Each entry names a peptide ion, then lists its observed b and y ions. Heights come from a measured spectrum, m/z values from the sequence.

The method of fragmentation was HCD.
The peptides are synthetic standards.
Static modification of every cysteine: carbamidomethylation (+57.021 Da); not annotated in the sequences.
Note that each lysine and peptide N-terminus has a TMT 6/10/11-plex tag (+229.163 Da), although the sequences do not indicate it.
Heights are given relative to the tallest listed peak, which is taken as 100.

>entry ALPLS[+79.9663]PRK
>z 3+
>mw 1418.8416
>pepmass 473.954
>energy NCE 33
Product m/z          RA  annotation
    301.207           4          b1
    315.218         100      y3(2+)
    376.276           7          y1
    414.291          15          b2
    511.344           2          b3
    624.428           2          b4
//

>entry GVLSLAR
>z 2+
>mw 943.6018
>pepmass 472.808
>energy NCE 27
Product m/z          RA  annotation
    175.119         100          y1
    246.156           3          y2
    287.192           5          b1
    386.260          12          b2
    446.272           4          y4
    499.344          14          b3
    559.356          11          y5
    586.376          23          b4
    699.460          33          b5
    770.497          42          b6
//

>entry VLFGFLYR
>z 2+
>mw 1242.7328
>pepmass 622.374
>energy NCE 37
Product m/z          RA  annotation
    175.119          92          y1
    329.239          75          b1
    338.182          10          y2
    442.323          43          b2
    451.266           5          y3
    589.391          23          b3
    598.335           5          y4
    646.413          73          b4
    655.356          20          y5
    793.481         100          b5
    802.425          33          y6
    906.565          47          b6
    915.509          64          y7
   1069.628          14          b7
//

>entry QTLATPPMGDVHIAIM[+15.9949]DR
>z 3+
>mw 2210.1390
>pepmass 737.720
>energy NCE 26
Product m/z          RA  annotation
    175.119          10          y1
    290.146           2          y2
    358.229           6          b1
    436.226          22      y7(2+)
    485.761          20      y8(2+)
    543.274           2      y9(2+)
    550.265           6          y4
    571.785           4     y10(2+)
    572.361           8          b3
    621.302          26          y5
    643.398          16          b4
    685.831           4     y12(2+)
    734.358         100     y13(2+)
    739.387          40     b12(2+)
    744.445          74          b5
    784.882           4     y14(2+)
    795.929          22     b13(2+)
    831.448          10     b14(2+)
    871.445          18          y7
    970.514           6          y8
   1019.021           4     b17(2+)
   1142.562           4         y10
   1241.640           8         b10
   1340.708           6         b11
   1370.656           6         y12
//

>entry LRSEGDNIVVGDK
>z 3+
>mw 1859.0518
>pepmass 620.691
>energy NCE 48
Product m/z          RA  annotation
    250.181           6      b2(2+)
    293.697           2      b3(2+)
    343.254          11          b1
    358.219           8      b4(2+)
    376.276          59          y1
    386.729           4      b5(2+)
    444.243         100      b6(2+)
    491.303           7          y2
    499.355           4          b2
    501.264          36      b7(2+)
    544.811           4      y8(2+)
    548.324          40          y3
    557.806           5      b8(2+)
    647.393          19          y4
    715.430           4          b4
    746.461           4          y5
    772.451           2          b5
    887.478          27          b6
   1001.521          18          b7
   1088.615           2          y8
   1114.605           1          b8
//

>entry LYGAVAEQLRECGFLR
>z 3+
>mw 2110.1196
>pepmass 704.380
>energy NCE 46
Product m/z          RA  annotation
    175.119         100          y1
    288.203          11          y2
    343.254          51          b1
    435.271           4          y3
    492.293          12          y4
    506.318          25          b2
    525.779           1      y8(2+)
    563.339          59          b3
    589.809           6      y9(2+)
    634.376          93          b4
    652.324          21          y5
    654.330           4     y10(2+)
    665.888           1     b10(2+)
    733.445          38          b5
    739.383           2     y12(2+)
    781.366          17          y6
    803.412           2     y14(2+)
    804.482          19          b6
    810.424           3     b12(2+)
    838.935           3     b13(2+)
    884.944           2     y15(2+)
    912.469           1     b14(2+)
    933.524          10          b7
   1061.583           4          b8
   1307.652           1         y10
//

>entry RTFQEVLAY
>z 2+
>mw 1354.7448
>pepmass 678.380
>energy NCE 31
Product m/z          RA  annotation
    182.081          17          y1
    253.118          16          y2
    366.202           2          y3
    381.727           4      b4(2+)
    386.271           2          b1
    446.248          65      b5(2+)
    495.782          81      b6(2+)
    552.324         100      b7(2+)
    587.843          62      b8(2+)
    634.387           2          b3
    762.446           2          b4
    891.489          18          b5
    990.557          18          b6
   1103.641          11          b7
   1174.678           4          b8
//

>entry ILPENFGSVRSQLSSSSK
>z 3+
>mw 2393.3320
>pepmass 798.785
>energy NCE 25
Product m/z          RA  annotation
    343.254          33          b1
    456.338          67          b2
    970.008         100     y16(2+)
   1026.550          67     y17(2+)
//

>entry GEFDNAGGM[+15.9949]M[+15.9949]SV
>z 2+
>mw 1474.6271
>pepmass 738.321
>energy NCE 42
Product m/z          RA  annotation
    118.086           3          y1
    205.118           7          y2
    287.192          10          b1
    352.154           8          y3
    416.234          46          b2
    563.303          26          b3
    678.330         100          b4
    792.373          92          b5
    863.410          24          b6
    920.431          31          b7
    977.453          64          b8
//

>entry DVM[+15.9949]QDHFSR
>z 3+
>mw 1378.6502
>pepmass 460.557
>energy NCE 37
Product m/z          RA  annotation
    175.119          42          y1
    262.151          33          y2
    273.643          29      y4(2+)
    331.156           6      y5(2+)
    345.197          71          b1
    395.186           2      y6(2+)
    409.219          92          y3
    444.266         100          b2
    546.278          83          y4
    591.301          16          b3
    661.305          35          y5
    719.360           6          b4
    789.364          15          y6
    834.386           8          b5
//

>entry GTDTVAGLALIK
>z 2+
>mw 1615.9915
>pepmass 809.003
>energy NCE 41
Product m/z          RA  annotation
    287.192          13          b1
    376.276          68          y1
    388.239          10          b2
    489.360          33          y2
    503.266         100          b3
    602.444          22          y3
    604.314          51          b4
    673.481          20          y4
    703.382          37          b5
    774.419          27          b6
    786.565           5          y5
    831.441          58          b7
    843.586          13          y6
    914.624          13          y7
    944.525          34          b8
   1013.692           3          y8
   1015.562          35          b9
   1114.740           5          y9
   1128.646          14         b10
   1229.767           1         y10
   1241.730           4         b11
//

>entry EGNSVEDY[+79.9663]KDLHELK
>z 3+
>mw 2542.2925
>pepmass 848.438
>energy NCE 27
Product m/z          RA  annotation
    359.213          12          b1
    376.276          19          y1
    378.234           4      y4(2+)
    434.776           3      y5(2+)
    489.360          18          y2
    617.309           3          b4
    618.402          13          y3
    716.378           7          b5
    755.461          14          y4
    780.871          12      b9(2+)
    792.434          71      y8(2+)
    838.384         100     b10(2+)
    845.420           8          b6
    868.545          46          y5
    894.927          19     b11(2+)
    914.468           4     y10(2+)
    960.447          34          b7
    963.456          16     b12(2+)
   1007.519          10     y12(2+)
   1027.977          13     b13(2+)
   1084.519          11     b14(2+)
   1093.051          14     y14(2+)
//

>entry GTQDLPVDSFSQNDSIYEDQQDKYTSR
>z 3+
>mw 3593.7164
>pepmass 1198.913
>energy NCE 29
Product m/z          RA  annotation
    175.119           9          y1
    262.151           4          y2
    287.192           4          b1
    363.199           7          y3
    388.239           7          b2
    442.264          89      y5(2+)
    499.777           4      y6(2+)
    516.298           7          b3
    526.262           7          y4
    627.836          73      y8(2+)
    631.325         100          b4
    685.349          18      y9(2+)
    744.409          69          b5
    749.870           4     y10(2+)
    831.402          16     y11(2+)
    841.462           4          b6
    883.520          18          y5
    887.944           7     y12(2+)
    931.460          69     y13(2+)
    940.530          18          b7
    988.974           4     y14(2+)
    998.547           7          y6
   1045.995           4     y15(2+)
   1055.557          51          b8
   1110.024           2     y16(2+)
   1126.605           4          y7
   1142.589          11          b9
   1153.540           9     y17(2+)
   1227.075           4     y18(2+)
   1254.664          13          y8
   1270.591          47     y19(2+)
   1289.657          16         b10
   1328.104           7     y20(2+)
   1369.691           9          y9
   1376.690           7         b11
   1426.165          33     y22(2+)
   1482.707          33     y23(2+)
   1498.734           9         y10
   1504.748           4         b12
   1540.220           4     y24(2+)
   1661.797          18         y11
   1710.810           7     b26(2+)
   1733.818          16         b14
   1861.913           2         y13
   1933.934           4         b16
//

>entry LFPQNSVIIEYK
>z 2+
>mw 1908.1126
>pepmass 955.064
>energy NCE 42
Product m/z          RA  annotation
    343.254         100          b1
    376.276          29          y1
    490.323          50          b2
    539.339          30          y2
    587.375           2          b3
    668.382          19          y3
    715.434           5          b4
    781.466          16          y4
    829.477           6          b5
    894.550          11          y5
    916.509           9          b6
    993.618           2          y6
   1015.577           7          b7
   1080.650           2          y7
   1128.661           4          b8
   1194.693           2          y8
   1241.745           1          b9
   1419.804           3         y10
//